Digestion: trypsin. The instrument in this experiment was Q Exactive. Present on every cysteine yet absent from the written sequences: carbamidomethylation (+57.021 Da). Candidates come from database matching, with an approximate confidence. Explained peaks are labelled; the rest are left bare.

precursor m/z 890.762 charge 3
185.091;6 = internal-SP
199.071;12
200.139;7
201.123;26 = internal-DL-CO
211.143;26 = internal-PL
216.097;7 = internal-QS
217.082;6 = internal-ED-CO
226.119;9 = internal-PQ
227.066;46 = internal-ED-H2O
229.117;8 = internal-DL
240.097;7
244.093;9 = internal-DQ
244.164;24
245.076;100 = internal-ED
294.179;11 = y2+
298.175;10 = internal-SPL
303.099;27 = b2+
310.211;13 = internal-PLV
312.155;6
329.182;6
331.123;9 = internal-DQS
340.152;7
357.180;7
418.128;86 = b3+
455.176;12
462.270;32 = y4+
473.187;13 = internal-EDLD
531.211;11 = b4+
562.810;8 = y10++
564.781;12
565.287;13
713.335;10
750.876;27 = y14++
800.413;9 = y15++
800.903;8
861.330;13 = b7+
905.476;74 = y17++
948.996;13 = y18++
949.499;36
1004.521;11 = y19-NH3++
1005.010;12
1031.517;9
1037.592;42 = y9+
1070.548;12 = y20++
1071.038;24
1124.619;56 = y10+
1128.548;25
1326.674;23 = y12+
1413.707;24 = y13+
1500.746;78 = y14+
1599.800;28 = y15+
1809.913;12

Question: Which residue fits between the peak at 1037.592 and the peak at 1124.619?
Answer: Taking the difference yields 87.027, in agreement with serine (S), residue mass 87.032.

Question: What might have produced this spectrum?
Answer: [Acetyl]-MEDLDQSPLVSSSDSPPRPQPAFK
Certainty: 99%

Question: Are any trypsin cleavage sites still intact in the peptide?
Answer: Count: 0.